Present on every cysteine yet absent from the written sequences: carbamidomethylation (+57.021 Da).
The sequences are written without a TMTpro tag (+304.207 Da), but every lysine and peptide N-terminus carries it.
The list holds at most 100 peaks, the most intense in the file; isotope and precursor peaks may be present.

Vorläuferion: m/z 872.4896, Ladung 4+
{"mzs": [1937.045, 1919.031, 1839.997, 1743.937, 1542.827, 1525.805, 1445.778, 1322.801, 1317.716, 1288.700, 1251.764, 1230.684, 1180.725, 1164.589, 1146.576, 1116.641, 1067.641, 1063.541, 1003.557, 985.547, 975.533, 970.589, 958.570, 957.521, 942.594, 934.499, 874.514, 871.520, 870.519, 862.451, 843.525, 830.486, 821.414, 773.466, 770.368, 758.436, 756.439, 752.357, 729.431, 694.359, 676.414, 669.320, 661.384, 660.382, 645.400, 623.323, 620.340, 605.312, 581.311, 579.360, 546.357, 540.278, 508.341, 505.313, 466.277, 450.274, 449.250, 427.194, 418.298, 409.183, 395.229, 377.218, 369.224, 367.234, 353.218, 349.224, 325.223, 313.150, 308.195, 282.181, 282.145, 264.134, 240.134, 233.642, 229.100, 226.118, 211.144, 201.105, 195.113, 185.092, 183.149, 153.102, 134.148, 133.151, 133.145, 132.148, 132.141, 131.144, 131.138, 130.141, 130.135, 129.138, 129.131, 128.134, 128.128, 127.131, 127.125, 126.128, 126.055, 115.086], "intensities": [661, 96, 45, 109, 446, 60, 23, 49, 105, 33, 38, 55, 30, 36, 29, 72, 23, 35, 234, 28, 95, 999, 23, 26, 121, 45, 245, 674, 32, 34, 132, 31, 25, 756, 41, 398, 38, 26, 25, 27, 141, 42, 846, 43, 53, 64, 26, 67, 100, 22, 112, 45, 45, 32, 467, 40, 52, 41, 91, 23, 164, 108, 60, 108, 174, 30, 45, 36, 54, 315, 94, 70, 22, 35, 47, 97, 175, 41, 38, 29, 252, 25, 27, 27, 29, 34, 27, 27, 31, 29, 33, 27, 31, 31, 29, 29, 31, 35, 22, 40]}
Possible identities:
#1 LQDPLVPIAAPMPPSIPQSNLETPPLPPPR (confident)
Modifications: only the fixed ones | Mass error: +0.3 ppm | Intensity explained: 81% | Bonds covered: 23 of 29 | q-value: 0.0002 | Source protein: Synaptojanin-1 (Synj1, Q62910) | Protein positions: 1257-1286 | Protein's organism: Rattus norvegicus | Observed mass: 3485.929 Da
Fragment annotation: b6 = 970.589, b3 = 661.384, y7 = 773.466, y18 = 1937.045, y4 = 466.277, y14 = 1542.827, b4 = 758.436, int(PIA) = 282.181, int(PL-28) = 183.149, y8 = 874.514, y9 = 1003.557, int(PL) = 211.144, int(PIAA) = 353.218, int(PPSI) = 395.229, y6 = 676.414, a6 = 942.594, b2 = 546.357, y12 = 1317.716, int(PIAAPM) = 581.311, int(PQ) = 226.118, y18-18 = 1919.031, int(PPS) = 282.145, b1 = 418.298, y10 = 1116.641, int(PPS-18) = 264.134, int(PMPPSI) = 623.323, y3 = 369.224, y14-17 = 1525.805, y11 = 1230.684, int(PPL) = 308.195, y4-17 = 449.250, b10 = 1322.801, int(PM) = 229.100, int(PQSNL) = 540.278, y17 = 1839.997, int(PQSNLE) = 669.320, int(PM-28) = 201.105, int(PQSN) = 427.194, int(PIAAP) = 450.274, int(PP) = 195.113, b9 = 1251.764, y7-17 = 756.439, int(PQS) = 313.150, reporter ion = 126.128, y4^2 = 233.642, reporter ion = 132.148, reporter ion = 130.135, reporter ion = 127.125, reporter ion = 129.131, reporter ion = 131.138, reporter ion = 128.134, b8 = 1180.725, reporter ion = 130.141, reporter ion = 127.131, reporter ion = 133.145, int(PS) = 185.092, reporter ion = 128.128, y9-18 = 985.547, reporter ion = 131.144, reporter ion = 132.141, reporter ion = 133.151, reporter ion = 129.138, reporter ion = 134.148, int(PPSIPQ) = 620.340, b7 = 1067.641, y13 = 1445.778, int(AAP) = 240.134, y5 = 579.360

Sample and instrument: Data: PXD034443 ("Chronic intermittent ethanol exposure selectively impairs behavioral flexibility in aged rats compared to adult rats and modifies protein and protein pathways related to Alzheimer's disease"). The material is from Rattus norvegicus. The sample: material: hippocampus; time: young adult (8 weeks old at start); tmt mix: ethanol gavage and water gavage rats; fraction: 7. For digestion, trypsin was used. The peptides were measured on Q Exactive HF.